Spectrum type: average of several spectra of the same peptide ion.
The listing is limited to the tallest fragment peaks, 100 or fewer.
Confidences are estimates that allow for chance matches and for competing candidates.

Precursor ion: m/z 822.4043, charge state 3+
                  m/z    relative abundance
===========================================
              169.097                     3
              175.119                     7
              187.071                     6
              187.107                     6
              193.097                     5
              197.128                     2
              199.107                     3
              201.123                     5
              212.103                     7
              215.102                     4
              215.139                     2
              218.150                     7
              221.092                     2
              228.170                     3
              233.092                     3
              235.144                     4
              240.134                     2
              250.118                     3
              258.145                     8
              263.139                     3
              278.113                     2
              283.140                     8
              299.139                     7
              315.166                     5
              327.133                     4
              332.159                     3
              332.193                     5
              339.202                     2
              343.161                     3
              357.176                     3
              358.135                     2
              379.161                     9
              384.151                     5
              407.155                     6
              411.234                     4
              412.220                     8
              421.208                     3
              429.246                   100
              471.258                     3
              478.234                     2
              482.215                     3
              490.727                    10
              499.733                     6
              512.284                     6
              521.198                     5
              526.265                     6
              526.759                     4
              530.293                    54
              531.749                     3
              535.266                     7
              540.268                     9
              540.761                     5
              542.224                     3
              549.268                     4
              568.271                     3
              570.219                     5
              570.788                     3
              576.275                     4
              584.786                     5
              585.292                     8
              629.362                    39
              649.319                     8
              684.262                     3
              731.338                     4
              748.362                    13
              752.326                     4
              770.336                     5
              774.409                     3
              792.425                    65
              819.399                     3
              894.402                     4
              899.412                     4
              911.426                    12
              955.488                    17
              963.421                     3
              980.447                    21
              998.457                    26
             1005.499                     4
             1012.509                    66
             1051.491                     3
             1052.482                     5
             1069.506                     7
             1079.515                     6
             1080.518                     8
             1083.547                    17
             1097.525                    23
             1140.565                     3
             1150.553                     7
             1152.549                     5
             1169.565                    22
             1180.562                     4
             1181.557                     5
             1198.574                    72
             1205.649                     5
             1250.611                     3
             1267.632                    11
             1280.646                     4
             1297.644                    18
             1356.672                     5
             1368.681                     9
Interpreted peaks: 169.10 int(SV-H2O), 187.07 int(N(+0.98)A), 187.11 int(SV), 193.10 int(GY-CO), 199.11 int(TP), 201.12 y2-NH3, 212.10 int(PN), 215.10 int(VN(+0.98)), 218.15 y2, 221.09 int(GY), 228.17 b2, 235.14 int(YV-CO), 240.13 int(SVA-H2O), 250.12 int(NY-CO), 258.15 int(SVA), 263.14 int(YV), 278.11 int(NY), 283.14 int(PNA), 299.14 int(YY-CO), 315.17 y3-NH3, 327.13 int(YY), 332.19 y3, 343.16 int(VN(+0.98)AG), 357.18 int(AVN(+0.98)A), 358.14 int(DQN), 384.15 int(GYY), 407.16 int(N(+0.98)AGY), 411.23 y4-H2O, 412.22 y4-NH3, 421.21 int(YSVA), 429.25 y4, 471.26 b4, 490.73 b8-H2O^2+, 499.73 b8^2+, 512.28 y5-H2O, 521.20 int(DQNY), 530.29 y5, 549.27 b9^2+, 568.27 b5-NH3, 576.28 b10-NH3^2+, 584.79 b10^2+, 629.36 y6, 649.32 y12^2+, 731.34 b6-NH3, 748.36 b6, 774.41 y7-H2O, 792.43 y7, 894.40 b7-NH3, 911.43 b7, 955.49 y8, 980.45 b8-H2O, 998.46 b8, 1012.51 y9, 1079.52 b9-H2O, 1080.52 b9-H2O 13C, 1083.55 y10, 1097.53 b9, 1150.55 b10-H2O, 1180.56 y11-H2O, 1181.56 y11-NH3, 1198.57 y11, 1250.61 b11-NH3, 1267.63 b11, 1297.64 y12, 1368.68 y13
Best candidate: VKDQNYYSVAVN(+0.98)AGYYVTPNAK, secure
Mods: deamidation on N12
Molecular formula: C112H165N27O36
Explained intensity: 82%
Residues the ladder does not order: V1-K2, D3-Q4, N5-Y6, A21-K22

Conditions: The origin of the sample is Escherichia coli. Which fragmentation method? HCD.